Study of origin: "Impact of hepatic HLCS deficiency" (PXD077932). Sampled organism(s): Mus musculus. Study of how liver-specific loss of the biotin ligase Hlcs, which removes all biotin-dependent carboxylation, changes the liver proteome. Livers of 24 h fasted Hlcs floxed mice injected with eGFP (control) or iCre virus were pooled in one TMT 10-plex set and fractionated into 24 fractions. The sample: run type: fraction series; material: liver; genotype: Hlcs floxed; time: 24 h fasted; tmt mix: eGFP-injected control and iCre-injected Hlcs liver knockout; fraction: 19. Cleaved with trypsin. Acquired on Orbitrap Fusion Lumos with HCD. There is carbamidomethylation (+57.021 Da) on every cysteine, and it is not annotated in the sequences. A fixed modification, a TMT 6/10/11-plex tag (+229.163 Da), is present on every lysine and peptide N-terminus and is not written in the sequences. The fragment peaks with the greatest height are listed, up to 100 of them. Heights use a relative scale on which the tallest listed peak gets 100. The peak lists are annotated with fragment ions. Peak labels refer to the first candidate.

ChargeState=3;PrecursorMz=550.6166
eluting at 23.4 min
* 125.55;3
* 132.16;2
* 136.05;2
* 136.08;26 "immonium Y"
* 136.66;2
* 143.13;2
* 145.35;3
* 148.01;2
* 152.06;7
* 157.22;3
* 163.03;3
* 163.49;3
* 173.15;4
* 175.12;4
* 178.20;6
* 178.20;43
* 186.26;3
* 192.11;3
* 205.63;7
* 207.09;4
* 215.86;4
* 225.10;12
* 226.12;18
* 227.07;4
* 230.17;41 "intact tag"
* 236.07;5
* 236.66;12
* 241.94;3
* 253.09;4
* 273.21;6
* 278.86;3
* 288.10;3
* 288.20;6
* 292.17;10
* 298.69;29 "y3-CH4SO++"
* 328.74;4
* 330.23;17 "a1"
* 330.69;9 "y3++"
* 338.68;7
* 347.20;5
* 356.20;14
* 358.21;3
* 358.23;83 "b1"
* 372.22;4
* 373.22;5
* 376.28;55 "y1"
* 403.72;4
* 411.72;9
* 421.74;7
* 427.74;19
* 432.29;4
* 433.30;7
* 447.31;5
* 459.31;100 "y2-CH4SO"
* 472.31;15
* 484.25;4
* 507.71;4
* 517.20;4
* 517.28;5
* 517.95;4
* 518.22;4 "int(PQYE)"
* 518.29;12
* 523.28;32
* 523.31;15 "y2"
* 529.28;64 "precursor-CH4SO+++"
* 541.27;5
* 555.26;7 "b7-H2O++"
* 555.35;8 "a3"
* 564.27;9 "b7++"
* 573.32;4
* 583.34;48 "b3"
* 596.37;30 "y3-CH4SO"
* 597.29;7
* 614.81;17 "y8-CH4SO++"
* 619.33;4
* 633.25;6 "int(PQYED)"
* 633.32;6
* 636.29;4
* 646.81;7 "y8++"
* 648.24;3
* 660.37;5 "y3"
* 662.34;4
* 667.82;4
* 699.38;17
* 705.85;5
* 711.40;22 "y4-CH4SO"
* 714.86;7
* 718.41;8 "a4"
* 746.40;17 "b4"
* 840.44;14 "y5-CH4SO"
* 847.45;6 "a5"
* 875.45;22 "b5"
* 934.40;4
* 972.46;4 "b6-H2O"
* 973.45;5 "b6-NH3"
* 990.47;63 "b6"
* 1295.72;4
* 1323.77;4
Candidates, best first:
1) QPQYEDHM[Oxidation]K (99%)
Modifications: oxidation on M8
Theoretical neutral mass: 1648.8285 Da
Precursor mass error: -0.3 ppm
Share of listed intensity explained: 62%
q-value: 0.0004
Measured neutral mass: 1648.828 Da
Order not fixed by the main ion series: P2-Q3